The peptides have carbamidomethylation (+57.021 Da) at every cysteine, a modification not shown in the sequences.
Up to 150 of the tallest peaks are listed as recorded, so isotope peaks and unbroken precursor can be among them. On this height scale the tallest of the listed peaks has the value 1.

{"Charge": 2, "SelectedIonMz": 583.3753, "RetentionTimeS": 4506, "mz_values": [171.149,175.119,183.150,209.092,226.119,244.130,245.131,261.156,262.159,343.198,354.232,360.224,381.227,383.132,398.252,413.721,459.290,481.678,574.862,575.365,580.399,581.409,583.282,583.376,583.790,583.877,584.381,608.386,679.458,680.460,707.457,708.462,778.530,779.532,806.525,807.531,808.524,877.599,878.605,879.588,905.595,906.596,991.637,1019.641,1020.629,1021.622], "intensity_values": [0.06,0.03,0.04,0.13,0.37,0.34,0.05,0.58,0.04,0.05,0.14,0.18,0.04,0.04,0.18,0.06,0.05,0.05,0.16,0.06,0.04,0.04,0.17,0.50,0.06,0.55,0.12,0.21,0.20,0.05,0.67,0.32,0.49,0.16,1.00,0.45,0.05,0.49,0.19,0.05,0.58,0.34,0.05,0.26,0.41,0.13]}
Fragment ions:
261.156  y(2) +NK
360.224  y(3) +V
459.290  y(4) +V
398.252  b(4)
608.386  b(6) +PI
707.457  b(7) +V
354.232  b(7)^2
806.525  b(8) +V
905.595  b(9) +V
1019.641  b(10) +N
244.130  y(2)-17
343.198  y(3)-17
381.227  b(4)-17
679.458  a(7)
778.530  a(8)
877.599  a(9)
991.637  a(10)
574.862  prec-17^2
583.376  prec^2
245.131  y(2)-17 M+1
262.159  y(2) M+1
575.365  prec-17^2 M+1
583.877  prec^2 M+1
584.381  prec^2 M+2
680.460  a(7) M+1
708.462  b(7) M+1
779.532  a(8) M+1
807.531  b(8) M+1
878.605  a(9) M+1
906.596  b(9) M+1
Match: AGLRPIVVVNK
Confidence in the match: 99%
Next best: none found
Modifications: none | Formula: C53H96N16O13 | Calculated mass: 1164.7343 Da | Mass error: +1.5 ppm | Share of listed intensity explained: 83% | Cleavages seen: 6 of 10 | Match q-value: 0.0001 | Protein match: Large ribosomal subunit assembly factor BipA (typA, Q9HU67) | Species: Pseudomonas aeruginosa | Neutral mass: 1164.736 Da | Residues whose order the peaks leave open: A1-R4, P5-I6

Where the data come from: organism=Pseudomonas aeruginosa PAO1. The sample: material: cells; medium: M9 minimal medium; time: 16 h (mid-log phase). Peptides were produced with trypsin as the protease. MS used: Q Exactive.